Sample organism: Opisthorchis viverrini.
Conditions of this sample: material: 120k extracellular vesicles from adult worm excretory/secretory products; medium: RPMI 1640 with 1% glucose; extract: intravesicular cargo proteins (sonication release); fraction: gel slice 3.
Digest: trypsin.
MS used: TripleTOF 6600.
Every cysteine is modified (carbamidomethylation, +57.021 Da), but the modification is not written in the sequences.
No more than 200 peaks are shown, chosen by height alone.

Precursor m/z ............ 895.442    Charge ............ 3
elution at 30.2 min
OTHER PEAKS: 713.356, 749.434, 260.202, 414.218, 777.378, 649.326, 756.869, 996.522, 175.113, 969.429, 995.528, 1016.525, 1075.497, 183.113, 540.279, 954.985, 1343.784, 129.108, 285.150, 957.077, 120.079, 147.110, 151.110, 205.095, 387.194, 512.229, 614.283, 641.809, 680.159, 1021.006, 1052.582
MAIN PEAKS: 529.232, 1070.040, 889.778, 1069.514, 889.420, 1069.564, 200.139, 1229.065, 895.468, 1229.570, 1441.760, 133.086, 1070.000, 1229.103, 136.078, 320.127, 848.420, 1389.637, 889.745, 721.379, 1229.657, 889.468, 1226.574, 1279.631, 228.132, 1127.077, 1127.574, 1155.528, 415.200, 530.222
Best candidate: QVGFDPEGRPVLYACFAQCQTLK
Certainty: 99%
Close rivals: none
PTMs: only the fixed ones; Formula: C119H182N32O35S2; Monoisotopic mass: 2683.2887 Da; Cleavages seen: 14 of 22
Fragment ions:
147.11,y1
260.20,y2
649.33,y5
777.38,y6
848.42,y7
995.53,y8
1155.53,y9
1226.57,y10
1389.64,y11
1021.01,y17²⁺
1069.51,y18²⁺
1127.08,y19²⁺
1229.10,y21²⁺
228.13,b2
285.15,b3
414.22,b4-H2O
415.20,b4-NH3
529.23,b5-H2O
530.22,b5-NH3
969.43,b9-NH3
1441.76,b13-NH3
721.38,b13-NH3²⁺
756.87,b14-NH3²⁺
200.14,a2
889.42,parent-H2O³⁺
889.78,parent-NH3³⁺
205.10,int. GF
320.13,int. GFD
120.08,imm. F
136.08,imm. Y
889.75,parent-H2O³⁺ isotope
1070.00,y18²⁺ isotope
1127.57,y19²⁺ isotope